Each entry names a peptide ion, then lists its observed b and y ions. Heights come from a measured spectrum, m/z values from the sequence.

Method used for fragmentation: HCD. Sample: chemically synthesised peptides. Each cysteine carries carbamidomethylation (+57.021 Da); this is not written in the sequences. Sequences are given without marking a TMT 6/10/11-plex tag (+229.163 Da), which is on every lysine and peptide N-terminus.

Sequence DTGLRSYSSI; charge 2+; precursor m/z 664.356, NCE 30
345.197 <100.0> [b1]
983.516 <69.0> [y9]
386.729 <64.0> [b5 2+]
598.809 <64.0> [b9 2+]
219.134 <43.0> [y2]
555.293 <30.0> [b8 2+]
616.350 <28.0> [b4]
511.777 <24.0> [b7 2+]
430.245 <20.0> [b6 2+]
503.266 <17.0> [b3]
132.102 <16.0> [y1]
446.245 <15.0> [b2]
882.468 <13.0> [y8]
306.166 <12.0> [y3]
825.446 <8.0> [y7]

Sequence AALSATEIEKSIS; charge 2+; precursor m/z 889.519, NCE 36
372.244 <100.0> [b2]
301.207 <87.0> [b1]
485.328 <84.0> [b3]
780.456 <77.0> [b11 2+]
572.361 <64.0> [b4]
736.940 <56.0> [b10 2+]
663.424 <50.0> [y4]
873.488 <45.0> [b7]
836.998 <36.0> [b12 2+]
744.445 <34.0> [b6]
643.398 <33.0> [b5]
792.466 <26.0> [y5]
905.551 <26.0> [y6]
1115.615 <26.0> [b9]
1293.710 <25.0> [y10]
986.572 <22.0> [b8]
1135.641 <19.0> [y8]
1206.678 <17.0> [y9]

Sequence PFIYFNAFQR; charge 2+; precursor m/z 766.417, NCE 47
474.291 <100.0> [b2]
175.119 <88.0> [y1]
587.375 <80.0> [b3]
750.439 <47.0> [b4]
521.283 <18.0> [y4]
303.178 <16.0> [y2]
897.507 <14.0> [b5]
318.167 <13.0> [y5 2+]
450.246 <11.0> [y3]
1011.550 <10.0> [b6]
945.458 <9.0> [y7]
327.223 <7.0> [b1]
782.394 <7.0> [y6]
635.326 <6.0> [y5]
1058.542 <3.0> [y8]
1082.587 <2.0> [b7]
1205.610 <2.0> [y9]

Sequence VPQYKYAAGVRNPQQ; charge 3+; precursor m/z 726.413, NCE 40
329.239 <100.0> [b1]
925.000 <41.0> [y14 2+]
372.188 <19.0> [y3]
1103.559 <15.0> [y10]
869.459 <13.0> [y8]
940.496 <13.0> [y9]
718.919 <12.0> [b9 2+]
798.422 <11.0> [y7]
812.444 <10.0> [y12 2+]
537.839 <9.0> [b5 2+]
654.889 <9.0> [b7 2+]
690.408 <8.0> [b8 2+]
554.350 <7.0> [b3]
147.076 <6.0> [y1]
619.371 <6.0> [b6 2+]
642.332 <5.0> [y5]
717.413 <5.0> [b4]
730.912 <5.0> [y11 2+]
768.453 <5.0> [b10 2+]
876.473 <5.0> [y13 2+]
275.135 <4.0> [y2]
1460.817 <4.0> [y11]
486.231 <3.0> [y4]
741.400 <3.0> [y6]
426.291 <2.0> [b2]
1623.880 <2.0> [y12]
1848.992 <1.0> [y14]

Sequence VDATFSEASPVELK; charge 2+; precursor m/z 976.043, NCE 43
444.266 <100.0> [b2]
376.276 <49.0> [y1]
329.239 <33.0> [b1]
489.360 <29.0> [y2]
515.303 <29.0> [b3]
616.350 <26.0> [b4]
814.524 <16.0> [y5]
618.402 <15.0> [y3]
979.493 <15.0> [b7]
763.419 <13.0> [b5]
850.451 <11.0> [b6]
1050.531 <9.0> [b8]
1137.562 <6.0> [b9]
901.556 <5.0> [y6]
972.593 <3.0> [y7]
717.471 <2.0> [y4]
1188.667 <2.0> [y9]